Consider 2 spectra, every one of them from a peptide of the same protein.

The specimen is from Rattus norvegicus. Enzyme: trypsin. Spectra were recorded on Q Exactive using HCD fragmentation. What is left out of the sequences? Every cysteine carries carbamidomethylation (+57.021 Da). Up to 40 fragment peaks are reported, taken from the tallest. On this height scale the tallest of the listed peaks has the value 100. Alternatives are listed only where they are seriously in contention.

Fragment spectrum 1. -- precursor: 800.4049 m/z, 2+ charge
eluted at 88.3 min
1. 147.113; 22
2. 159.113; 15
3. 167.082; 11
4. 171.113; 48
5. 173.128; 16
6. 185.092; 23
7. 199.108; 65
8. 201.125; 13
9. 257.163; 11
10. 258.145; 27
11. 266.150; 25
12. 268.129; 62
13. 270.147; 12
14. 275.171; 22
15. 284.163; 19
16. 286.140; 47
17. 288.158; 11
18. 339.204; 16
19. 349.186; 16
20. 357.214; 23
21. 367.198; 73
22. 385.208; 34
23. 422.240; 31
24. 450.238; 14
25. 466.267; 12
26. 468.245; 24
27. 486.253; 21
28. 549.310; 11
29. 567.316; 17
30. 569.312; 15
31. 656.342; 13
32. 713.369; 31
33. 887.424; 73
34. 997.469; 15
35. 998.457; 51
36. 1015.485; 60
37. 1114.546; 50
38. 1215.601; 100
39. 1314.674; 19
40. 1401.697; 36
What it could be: {"TPSVTVQSSGSFFQK": "secure"}
Fragment matches:
ion	m/z
y1	147.113
internal PS-H2O	167.082
a2	171.113
internal VT-CO	173.128
internal PS	185.092
b2	199.108
internal VT	201.125
y2-H2O	257.163
a3	258.145
internal PSV-H2O	266.150
b3-H2O	268.129
internal SVT-H2O	270.147
y2	275.171
internal PSV	284.163
b3	286.140
internal SVT	288.158
a4	357.214
b4-H2O	367.198
b4	385.208
y3	422.240
b5-H2O	468.245
b5	486.253
b6-H2O	567.316
y4	569.312
y5	656.342
y8	887.424
y9-H2O	997.469
y9-NH3	998.457
y9	1015.485
y10	1114.546
y11	1215.601
y12	1314.674
y13	1401.697

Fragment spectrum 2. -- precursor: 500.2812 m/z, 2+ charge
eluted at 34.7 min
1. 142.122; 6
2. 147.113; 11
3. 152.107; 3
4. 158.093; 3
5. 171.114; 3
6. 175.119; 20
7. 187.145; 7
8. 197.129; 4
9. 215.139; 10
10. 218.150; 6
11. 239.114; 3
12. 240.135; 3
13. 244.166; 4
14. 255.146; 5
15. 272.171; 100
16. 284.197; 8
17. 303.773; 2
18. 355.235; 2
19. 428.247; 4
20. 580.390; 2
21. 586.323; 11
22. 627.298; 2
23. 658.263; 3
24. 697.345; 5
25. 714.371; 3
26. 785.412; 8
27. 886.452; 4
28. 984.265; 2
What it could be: {"LTAQSAPSPK": "probable"}
Fragment matches:
ion	m/z
y1	147.113
a2	187.145
b2-H2O	197.129
b2	215.139
y2	244.166
y4	428.247
y6	586.323
y7-NH3	697.345
y7	714.371
y8	785.412
y9	886.452

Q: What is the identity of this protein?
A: C3 and PZP-like, alpha-2-macroglobulin domain containing 8 (Mug6, A0A8I6AG69).

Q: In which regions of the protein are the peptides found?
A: LTAQSAPSPK (1221-1230), TPSVTVQSSGSFFQK (1279-1293).

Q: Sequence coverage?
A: 25 of 1489 residues, which is 2%.